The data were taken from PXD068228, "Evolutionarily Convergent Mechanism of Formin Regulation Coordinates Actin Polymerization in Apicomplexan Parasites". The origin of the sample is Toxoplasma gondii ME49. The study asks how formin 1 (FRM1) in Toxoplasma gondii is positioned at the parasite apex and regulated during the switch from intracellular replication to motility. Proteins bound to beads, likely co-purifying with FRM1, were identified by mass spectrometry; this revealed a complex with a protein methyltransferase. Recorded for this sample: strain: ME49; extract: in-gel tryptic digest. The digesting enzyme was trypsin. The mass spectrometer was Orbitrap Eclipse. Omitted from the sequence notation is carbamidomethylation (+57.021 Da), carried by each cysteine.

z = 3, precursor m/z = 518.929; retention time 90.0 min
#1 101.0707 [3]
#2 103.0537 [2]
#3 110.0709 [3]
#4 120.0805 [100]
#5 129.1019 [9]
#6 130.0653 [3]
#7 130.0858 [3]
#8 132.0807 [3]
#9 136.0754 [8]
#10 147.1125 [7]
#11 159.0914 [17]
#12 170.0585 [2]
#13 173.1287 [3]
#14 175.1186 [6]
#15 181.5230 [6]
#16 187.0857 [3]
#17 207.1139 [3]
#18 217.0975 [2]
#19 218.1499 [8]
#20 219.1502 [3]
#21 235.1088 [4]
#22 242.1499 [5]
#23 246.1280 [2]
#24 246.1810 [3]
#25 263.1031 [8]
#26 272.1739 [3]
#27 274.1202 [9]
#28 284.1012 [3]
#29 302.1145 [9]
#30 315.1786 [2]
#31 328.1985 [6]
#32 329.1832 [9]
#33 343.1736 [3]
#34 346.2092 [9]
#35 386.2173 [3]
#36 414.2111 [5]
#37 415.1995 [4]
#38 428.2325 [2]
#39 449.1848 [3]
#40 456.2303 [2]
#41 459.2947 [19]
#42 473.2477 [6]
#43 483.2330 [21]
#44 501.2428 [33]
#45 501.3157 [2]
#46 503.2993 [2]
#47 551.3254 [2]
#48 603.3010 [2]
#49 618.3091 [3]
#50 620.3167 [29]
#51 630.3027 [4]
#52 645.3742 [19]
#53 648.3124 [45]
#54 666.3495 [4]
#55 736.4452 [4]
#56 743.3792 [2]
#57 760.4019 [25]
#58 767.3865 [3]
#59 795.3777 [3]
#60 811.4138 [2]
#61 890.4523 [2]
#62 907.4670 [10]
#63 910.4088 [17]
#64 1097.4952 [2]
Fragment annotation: y1 +K 147.11, y2 +A 218.15, y3 +Q 346.21, y4 +L 459.29, y5 +W 645.37, y6 +D 760.40, y7 +F 907.47, b3 +RDA 343.17, b4 +A 414.21, b5 +S 501.24, b6 +F 648.31, b7 +F 795.38, b8 +D 910.41, y1-H2O 129.10, y1-NH3 130.09, y3-H2O 328.20, y3-NH3 329.18, y6-NH3 743.38, b5-H2O 483.23, b6-H2O 630.30, a3 315.18, a4 386.22, a5 473.25, a6 620.32, a7 767.39, int. SF-CO 207.11, int. SF-H2O 217.10, int. SF 235.11, int. LQ 242.15, int. FD 263.10, int. DW-CO 274.12, int. DW 302.11, int. DWL 415.20, int. WLQ 428.23, int. FDW 449.18, immonium Q 101.07, immonium F 120.08, immonium W 159.09
Proposed sequence: RDAASFFDWLQAK (0.99)
Modified residues: none
Formula: C72H103N19O20
Matched intensity: 85%
Bond coverage: 10 of 12
Source protein: UBA/TS-N domain-containing protein (TGME49_232180, S8F601)
Residues: 1208-1220
Species: Toxoplasma gondii